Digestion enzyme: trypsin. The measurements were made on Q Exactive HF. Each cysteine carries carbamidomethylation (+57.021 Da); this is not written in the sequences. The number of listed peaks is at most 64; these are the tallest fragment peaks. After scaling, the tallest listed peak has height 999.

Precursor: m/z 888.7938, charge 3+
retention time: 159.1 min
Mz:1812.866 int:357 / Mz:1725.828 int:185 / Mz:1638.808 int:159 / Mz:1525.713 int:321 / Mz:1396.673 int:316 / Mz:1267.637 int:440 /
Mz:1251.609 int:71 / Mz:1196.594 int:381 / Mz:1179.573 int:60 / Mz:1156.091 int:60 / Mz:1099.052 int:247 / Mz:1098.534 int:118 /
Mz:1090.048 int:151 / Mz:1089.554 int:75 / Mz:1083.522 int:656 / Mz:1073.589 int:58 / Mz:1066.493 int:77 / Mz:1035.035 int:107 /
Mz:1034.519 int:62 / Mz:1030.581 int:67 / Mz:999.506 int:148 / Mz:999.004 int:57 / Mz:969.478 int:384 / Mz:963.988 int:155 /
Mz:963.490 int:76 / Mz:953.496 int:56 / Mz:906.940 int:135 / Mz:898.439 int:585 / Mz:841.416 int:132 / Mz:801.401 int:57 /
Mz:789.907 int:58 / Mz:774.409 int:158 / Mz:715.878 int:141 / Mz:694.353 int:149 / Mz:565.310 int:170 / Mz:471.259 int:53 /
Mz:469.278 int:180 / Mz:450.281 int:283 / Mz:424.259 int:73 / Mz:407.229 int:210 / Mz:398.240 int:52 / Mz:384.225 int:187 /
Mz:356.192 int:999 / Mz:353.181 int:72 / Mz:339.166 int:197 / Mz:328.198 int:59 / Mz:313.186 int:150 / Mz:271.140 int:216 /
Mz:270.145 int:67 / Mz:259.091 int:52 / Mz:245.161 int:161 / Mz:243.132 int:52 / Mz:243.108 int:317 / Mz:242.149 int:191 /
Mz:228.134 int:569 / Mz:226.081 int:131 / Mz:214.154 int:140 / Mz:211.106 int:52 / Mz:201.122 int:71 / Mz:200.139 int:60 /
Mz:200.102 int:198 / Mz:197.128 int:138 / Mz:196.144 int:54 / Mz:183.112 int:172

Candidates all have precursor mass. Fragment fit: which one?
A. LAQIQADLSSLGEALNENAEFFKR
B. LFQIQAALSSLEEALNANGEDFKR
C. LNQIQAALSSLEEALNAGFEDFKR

It is C, LNQIQAALSSLEEALNAGFEDFKR.

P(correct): 99%
Fragment ions: 183.112 -> LS-H2O internal, 200.102 -> QA internal, 200.139 -> a2, 201.122 -> LS internal, 211.106 -> b2-NH3, 214.154 -> QI-CO internal, 228.134 -> b2, 242.149 -> QI internal, 243.108 -> NQ internal, 243.132 -> LE internal, 259.091 -> EE internal, 271.140 -> QAA internal, 313.186 -> IQA internal, 328.198 -> a3, 339.166 -> b3-NH3, 356.192 -> b3, 384.225 -> IQAA internal, 450.281 -> y3, 469.278 -> b4, 565.310 -> y4, 694.353 -> y5, 841.416 -> y6, 898.439 -> y7, 906.940 -> y16^2, 963.490 -> y17^2, 963.988 -> y17^2 M+1, 969.478 -> y8, 999.004 -> y18^2, 1034.519 -> y19^2, 1066.493 -> y9-NH3, 1083.522 -> y9, 1089.554 -> y20-H2O^2, 1090.048 -> y20-NH3^2, 1098.534 -> y20^2, 1179.573 -> y10-NH3, 1196.594 -> y10, 1267.637 -> y11, 1396.673 -> y12, 1525.713 -> y13, 1638.808 -> y14, 1725.828 -> y15, 1812.866 -> y16